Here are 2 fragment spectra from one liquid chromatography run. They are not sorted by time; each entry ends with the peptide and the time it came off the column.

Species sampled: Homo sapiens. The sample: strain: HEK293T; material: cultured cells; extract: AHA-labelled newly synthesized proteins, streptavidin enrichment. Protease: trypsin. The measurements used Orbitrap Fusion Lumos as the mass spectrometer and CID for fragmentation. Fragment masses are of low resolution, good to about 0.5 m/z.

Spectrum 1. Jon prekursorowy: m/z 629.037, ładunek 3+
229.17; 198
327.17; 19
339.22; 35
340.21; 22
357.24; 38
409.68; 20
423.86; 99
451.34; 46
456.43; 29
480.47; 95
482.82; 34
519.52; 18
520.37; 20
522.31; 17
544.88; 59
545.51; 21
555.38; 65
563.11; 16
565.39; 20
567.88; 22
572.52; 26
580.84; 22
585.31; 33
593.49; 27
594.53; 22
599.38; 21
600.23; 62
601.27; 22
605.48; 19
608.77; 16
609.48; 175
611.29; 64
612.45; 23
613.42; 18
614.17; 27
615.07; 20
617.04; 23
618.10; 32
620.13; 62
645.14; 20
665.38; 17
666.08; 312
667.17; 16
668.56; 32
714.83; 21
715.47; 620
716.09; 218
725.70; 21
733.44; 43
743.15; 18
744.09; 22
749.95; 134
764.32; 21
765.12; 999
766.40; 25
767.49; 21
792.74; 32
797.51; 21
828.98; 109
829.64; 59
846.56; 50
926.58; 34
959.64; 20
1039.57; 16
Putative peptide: [TMTpro]-GGISNILEELVVQPL - 99%
Peak assignments: 229.17 y2+, 339.22 y3-H2O+, 357.24 y3+, 423.86 b6++, 456.43 y4+, 480.47 b7++, 544.88 b8++, 555.38 y5+, 609.48 b9++, 666.08 b10++, 668.56 y6+, 715.47 b11++ or b5-H2O+, 733.44 b5+, 765.12 b12++, 797.51 y7+, 828.98 b13++, 846.56 b6+, 926.58 y8+, 959.64 b7+
tR = 161.2 min

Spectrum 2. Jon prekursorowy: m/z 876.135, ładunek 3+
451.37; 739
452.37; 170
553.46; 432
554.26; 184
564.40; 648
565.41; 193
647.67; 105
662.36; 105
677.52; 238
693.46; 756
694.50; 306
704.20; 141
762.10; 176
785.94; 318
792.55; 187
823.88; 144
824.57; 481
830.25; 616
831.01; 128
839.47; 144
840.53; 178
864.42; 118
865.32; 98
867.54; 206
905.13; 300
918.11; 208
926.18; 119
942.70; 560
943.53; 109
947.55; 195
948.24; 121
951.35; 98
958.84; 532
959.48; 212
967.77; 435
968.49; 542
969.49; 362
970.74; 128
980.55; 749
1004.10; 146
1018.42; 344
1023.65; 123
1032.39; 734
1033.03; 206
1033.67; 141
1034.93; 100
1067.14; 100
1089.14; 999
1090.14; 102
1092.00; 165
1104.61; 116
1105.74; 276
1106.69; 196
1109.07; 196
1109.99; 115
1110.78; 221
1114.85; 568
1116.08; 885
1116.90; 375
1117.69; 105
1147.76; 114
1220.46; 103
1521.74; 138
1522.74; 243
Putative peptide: EAHQLFLEPEVLDPESVELK[TMTpro] - 99%
Peak assignments: 451.37 y1+, 452.37 y1+ 13C, 553.46 y7++, 564.40 y2+, 565.41 y2+ 13C, 647.67 b11++, 693.46 y3+, 694.50 y3+ 13C, 704.20 b12++, 792.55 y4+, 830.25 y12++, 839.47 b7+, 918.11 b16++, 967.77 b17++, 968.49 b8+, 969.49 b8+ 13C, 1032.39 b18++, 1105.74 y7+, 1106.69 y7+ 13C, 1521.74 b13+
tR = 85.8 min